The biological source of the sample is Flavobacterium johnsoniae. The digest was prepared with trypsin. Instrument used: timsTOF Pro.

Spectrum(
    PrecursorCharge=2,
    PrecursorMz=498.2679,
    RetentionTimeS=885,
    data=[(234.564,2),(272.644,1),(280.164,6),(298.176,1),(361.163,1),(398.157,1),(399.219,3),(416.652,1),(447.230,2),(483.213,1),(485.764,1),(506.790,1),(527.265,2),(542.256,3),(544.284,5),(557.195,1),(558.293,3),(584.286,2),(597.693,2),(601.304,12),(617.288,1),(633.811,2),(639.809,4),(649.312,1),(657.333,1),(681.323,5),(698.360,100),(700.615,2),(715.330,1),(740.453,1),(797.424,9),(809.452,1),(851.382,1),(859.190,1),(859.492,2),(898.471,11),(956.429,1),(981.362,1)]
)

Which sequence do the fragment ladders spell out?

The precursor ion at m/z 498.2679 carries charge 2+, so its neutral mass is 994.521 Da.

The y series is read from the C-terminus and starts from water plus a proton (19.018):
y? 447.230: +428.212 = a stretch that the mass alone does not identify
y? 544.284: +97.054 = P
y? 601.304: +57.020 = G
y? 698.360: +97.056 = P
y? 797.424: +99.064 = V
y? 898.471: +101.047 = T
Difference between MH+ and the last y ion: 97.06 = P

From these steps alone: PTVPGP<428.212>.

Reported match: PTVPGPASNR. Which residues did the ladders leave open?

ASNR weighs 428.213, for the gap of 428.212.
Its calculated mass is 994.520 Da, and the precursor gives 994.521.

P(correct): 99%
Interpreted peaks:
272.644  y5++
280.164  b3-H2O
298.176  b3
399.219  y8++
447.230  y4
544.284  y5
601.304  y6
681.323  y7-NH3
698.360  y7
797.424  y8
898.471  y9